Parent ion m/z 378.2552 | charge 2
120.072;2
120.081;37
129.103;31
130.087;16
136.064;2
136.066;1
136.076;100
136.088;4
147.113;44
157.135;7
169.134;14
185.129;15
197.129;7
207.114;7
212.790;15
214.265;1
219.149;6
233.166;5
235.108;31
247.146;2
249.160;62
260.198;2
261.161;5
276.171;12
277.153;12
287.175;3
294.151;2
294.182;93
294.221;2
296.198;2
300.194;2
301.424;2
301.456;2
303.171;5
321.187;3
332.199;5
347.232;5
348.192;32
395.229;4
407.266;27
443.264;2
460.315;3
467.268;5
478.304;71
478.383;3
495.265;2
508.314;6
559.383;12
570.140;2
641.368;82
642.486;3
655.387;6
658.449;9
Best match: VPVISLK - 0.98
Modifications: none
Protein: Chromodomain-helicase-DNA-binding protein 9 isoform X1 (chd9, A0A8M2BGA5)
Protein positions: 2542-2548
Taxon: Danio rerio
Precursor neutral mass: 754.496 Da
Order not fixed by the main ion series: V1-P2
Peak assignments: 129.103 (y1-H2O); 130.087 (y1-NH3); 147.113 (y1); 169.134 (a2); 197.129 (b2); 260.198 (y2); 296.198 (b3); 300.194 (internal VIS); 347.232 (y3); 460.315 (y4); 478.304 (b5-H2O); 559.383 (y5)

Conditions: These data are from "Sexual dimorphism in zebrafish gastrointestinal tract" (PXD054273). The sample was sourced from Danio rerio. Conditions of this sample: material: gastrointestinal tract. Cleavage enzyme: trypsin. Instrument and fragmentation method: Q Exactive HF, HCD.